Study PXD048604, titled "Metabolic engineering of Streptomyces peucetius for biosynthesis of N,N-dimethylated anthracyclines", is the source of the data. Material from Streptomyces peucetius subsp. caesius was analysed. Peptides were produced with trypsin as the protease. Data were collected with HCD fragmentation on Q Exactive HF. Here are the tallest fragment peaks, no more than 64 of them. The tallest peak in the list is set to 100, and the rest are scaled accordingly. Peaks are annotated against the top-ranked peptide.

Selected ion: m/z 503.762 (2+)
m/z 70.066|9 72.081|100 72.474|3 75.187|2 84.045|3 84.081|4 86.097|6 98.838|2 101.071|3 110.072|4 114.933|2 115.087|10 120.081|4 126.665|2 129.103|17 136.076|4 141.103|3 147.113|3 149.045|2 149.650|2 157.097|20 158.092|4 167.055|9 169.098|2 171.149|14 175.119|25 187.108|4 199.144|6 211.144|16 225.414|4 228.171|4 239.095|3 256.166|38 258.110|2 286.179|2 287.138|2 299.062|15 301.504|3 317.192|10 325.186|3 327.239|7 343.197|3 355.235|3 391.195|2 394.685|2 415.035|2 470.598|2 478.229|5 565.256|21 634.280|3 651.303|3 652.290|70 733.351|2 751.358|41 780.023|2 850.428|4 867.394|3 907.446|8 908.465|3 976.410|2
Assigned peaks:
- V immonium, 72.081
- E-18 immonium, 84.045
- a2, 129.103
- b2, 157.097
- y1-17, 158.092
- int. VS-18, 169.098
- int. VV-28, 171.149
- y1, 175.119
- int. VS, 187.108
- int. VV, 199.144
- a3, 228.171
- b3, 256.166
- y2-17, 287.138
- a4, 327.239
- int. GVVS, 343.197
- b4, 355.235
- y3, 391.195
- y4, 478.229
- y5, 565.256
- y6-18, 634.280
- y6, 652.290
- y7-18, 733.351
- y7, 751.358
- y8, 850.428
- y9, 907.446
Call: VGVVSSSSER, secure
Chemical formula: C40H71N13O17; Calculated monoisotopic mass: 1005.5091 Da; Matched intensity: 73%; Cleavages seen: 8 of 9; Observed mass: 1005.509 Da